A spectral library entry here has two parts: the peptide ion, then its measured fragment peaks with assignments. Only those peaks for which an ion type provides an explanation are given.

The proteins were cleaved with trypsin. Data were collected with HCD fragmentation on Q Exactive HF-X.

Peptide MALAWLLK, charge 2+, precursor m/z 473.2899
```
x:104.054, abundance:92, ion:Imm-M
x:129.104, abundance:15, ion:y1-H2O
x:130.087, abundance:11, ion:y1-NH3
x:147.114, abundance:18, ion:y1
x:157.135, abundance:11, ion:AL-CO internal
x:159.093, abundance:17, ion:Imm-W
x:175.092, abundance:100, ion:a2
x:185.130, abundance:11, ion:AL internal
x:203.087, abundance:73, ion:b2
x:258.126, abundance:11, ion:AW internal
x:260.200, abundance:19, ion:y2
x:300.174, abundance:6, ion:WL internal
x:316.174, abundance:12, ion:b3
x:371.212, abundance:41, ion:LAW internal
x:373.285, abundance:20, ion:y3
x:413.261, abundance:6, ion:WLL internal
x:442.249, abundance:8, ion:ALAW internal
x:484.297, abundance:20, ion:LAWL internal
x:559.368, abundance:27, ion:y4
x:630.405, abundance:51, ion:y5
x:743.490, abundance:78, ion:y6
x:814.530, abundance:69, ion:y7
```
Probability: 99%

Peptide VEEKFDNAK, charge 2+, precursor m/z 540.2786
```
x:102.057, abundance:9, ion:Imm-E
x:129.104, abundance:65, ion:y1-H2O
x:130.088, abundance:19, ion:y1-NH3
x:147.115, abundance:39, ion:y1
x:186.090, abundance:7, ion:NA internal
x:201.126, abundance:100, ion:a2
x:229.121, abundance:84, ion:b2
x:240.137, abundance:31, ion:EK-H2O internal
x:258.147, abundance:9, ion:EK internal
x:332.197, abundance:31, ion:y3
x:358.165, abundance:10, ion:b3
x:361.699, abundance:9, ion:y6^2
x:417.217, abundance:48, ion:y7-H2O^2
x:426.222, abundance:30, ion:y7^2
x:447.226, abundance:20, ion:y4
x:481.738, abundance:76, ion:y8-H2O^2
x:490.744, abundance:31, ion:y8^2
x:531.270, abundance:9, ion:parent-H2O^2
x:594.296, abundance:66, ion:y5
x:720.360, abundance:18, ion:a6
x:722.391, abundance:40, ion:y6
x:748.361, abundance:9, ion:b6
x:833.428, abundance:17, ion:y7-H2O
x:834.407, abundance:66, ion:y7-NH3
x:851.436, abundance:79, ion:y7
x:962.472, abundance:7, ion:y8-H2O
x:980.479, abundance:28, ion:y8
```
Probability: 99%